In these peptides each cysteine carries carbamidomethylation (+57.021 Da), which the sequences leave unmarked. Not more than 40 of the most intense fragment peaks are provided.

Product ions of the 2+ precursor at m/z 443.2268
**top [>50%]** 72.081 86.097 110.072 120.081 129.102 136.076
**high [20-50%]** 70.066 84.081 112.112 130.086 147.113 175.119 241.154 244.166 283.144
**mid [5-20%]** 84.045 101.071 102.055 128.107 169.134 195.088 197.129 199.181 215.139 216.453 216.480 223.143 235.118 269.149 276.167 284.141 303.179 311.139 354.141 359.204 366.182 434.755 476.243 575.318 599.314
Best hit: FYVAETR
Probability: 90%
Mods: none
Elemental formula: C41H60N10O12
Precursor error: -0.2 ppm
Intensity explained: 37%
Backbone bonds with an ion: 4 of 6
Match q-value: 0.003
Protein: Diacylglycerol kinase theta (Dgkq, Q6P5E8)
Measured neutral mass: 884.439 Da
Interpreted peaks:
175.119	y1
276.167	y2
476.243	y4
575.318	y5
311.139	b2
283.144	a2
72.081	imm. V
84.045	imm. E-H2O
102.055	imm. E
120.081	imm. F
136.076	imm. Y

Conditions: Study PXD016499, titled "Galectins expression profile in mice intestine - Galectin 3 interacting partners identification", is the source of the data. Derived from Mus musculus. Conditions of this sample: strain: C57BL/6; material: jejunum enterocytes. Proteolysis was carried out with trypsin. Peptides were fragmented with HCD.